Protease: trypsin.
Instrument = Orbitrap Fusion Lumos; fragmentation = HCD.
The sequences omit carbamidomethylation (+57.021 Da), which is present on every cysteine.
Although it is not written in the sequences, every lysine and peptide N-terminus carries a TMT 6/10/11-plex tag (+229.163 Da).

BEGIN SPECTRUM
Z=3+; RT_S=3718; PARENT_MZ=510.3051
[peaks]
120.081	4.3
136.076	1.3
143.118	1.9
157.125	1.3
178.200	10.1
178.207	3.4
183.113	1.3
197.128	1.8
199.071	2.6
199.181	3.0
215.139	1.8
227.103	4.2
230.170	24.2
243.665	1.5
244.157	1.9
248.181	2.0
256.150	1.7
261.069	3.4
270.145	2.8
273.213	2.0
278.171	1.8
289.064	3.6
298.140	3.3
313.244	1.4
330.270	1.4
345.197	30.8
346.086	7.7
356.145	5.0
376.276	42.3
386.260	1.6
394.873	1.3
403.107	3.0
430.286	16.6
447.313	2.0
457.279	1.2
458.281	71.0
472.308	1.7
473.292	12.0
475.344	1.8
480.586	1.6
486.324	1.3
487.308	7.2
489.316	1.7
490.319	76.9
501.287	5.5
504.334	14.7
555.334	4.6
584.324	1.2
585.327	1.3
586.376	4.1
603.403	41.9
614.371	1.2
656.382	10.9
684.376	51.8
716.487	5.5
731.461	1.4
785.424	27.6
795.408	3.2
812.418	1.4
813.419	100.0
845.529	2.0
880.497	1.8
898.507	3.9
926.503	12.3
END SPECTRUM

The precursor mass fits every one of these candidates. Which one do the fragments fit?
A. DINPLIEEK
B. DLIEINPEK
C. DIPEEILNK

C, peptide DIPEEILNK.

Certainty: firm
Explained peaks:
mz,ion
227.103,internal PE
230.170,intact tag
345.197,b1+
356.145,internal PEE
376.276,y1+
430.286,a2+
458.281,b2+
472.308,y2-H2O+
473.292,y2-NH3+
490.319,y2+
555.334,b3+
586.376,y3-NH3+
603.403,y3+
656.382,a4+
684.376,b4+
716.487,y4+
785.424,a5+
795.408,b5-H2O+
813.419,b5+
845.529,y5+
898.507,a6+
926.503,b6+